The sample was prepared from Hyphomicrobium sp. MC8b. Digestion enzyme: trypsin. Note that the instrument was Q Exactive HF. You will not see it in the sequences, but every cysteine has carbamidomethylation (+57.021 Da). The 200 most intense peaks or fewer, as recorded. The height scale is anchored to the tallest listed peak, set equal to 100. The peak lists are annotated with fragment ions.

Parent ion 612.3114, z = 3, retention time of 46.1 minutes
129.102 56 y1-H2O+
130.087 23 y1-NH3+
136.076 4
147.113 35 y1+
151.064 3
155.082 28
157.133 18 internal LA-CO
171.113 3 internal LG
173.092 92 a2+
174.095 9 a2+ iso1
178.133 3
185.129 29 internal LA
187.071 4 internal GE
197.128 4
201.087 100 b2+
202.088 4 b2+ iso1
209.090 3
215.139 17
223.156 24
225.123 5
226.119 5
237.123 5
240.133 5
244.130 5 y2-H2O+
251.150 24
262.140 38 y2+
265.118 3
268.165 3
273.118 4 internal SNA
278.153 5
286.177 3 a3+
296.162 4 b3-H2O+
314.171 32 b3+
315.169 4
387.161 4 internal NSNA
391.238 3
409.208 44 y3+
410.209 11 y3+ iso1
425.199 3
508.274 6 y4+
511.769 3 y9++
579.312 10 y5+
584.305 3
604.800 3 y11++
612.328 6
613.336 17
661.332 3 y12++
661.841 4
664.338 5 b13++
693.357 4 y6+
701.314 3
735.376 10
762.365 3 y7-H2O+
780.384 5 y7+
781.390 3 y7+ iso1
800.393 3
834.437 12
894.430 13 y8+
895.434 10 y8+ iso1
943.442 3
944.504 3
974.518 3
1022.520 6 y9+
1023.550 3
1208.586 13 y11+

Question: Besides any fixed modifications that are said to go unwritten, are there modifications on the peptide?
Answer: None to report.

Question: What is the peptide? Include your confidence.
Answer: AELAELGEKNSNAVFDK [firm]

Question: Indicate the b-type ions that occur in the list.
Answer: b2, b3 and b13.

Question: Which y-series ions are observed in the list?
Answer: y1, y2, y3, y4, y5, y6, y7, y8, y9, y11 and y12.

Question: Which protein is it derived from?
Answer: Phasin protein (SAMN04488557_0248, A0A1I7MU71, Hyphomicrobium facile), residues 35 to 51.

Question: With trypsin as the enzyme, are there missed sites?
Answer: Missed cleavage count: 1; located after K9.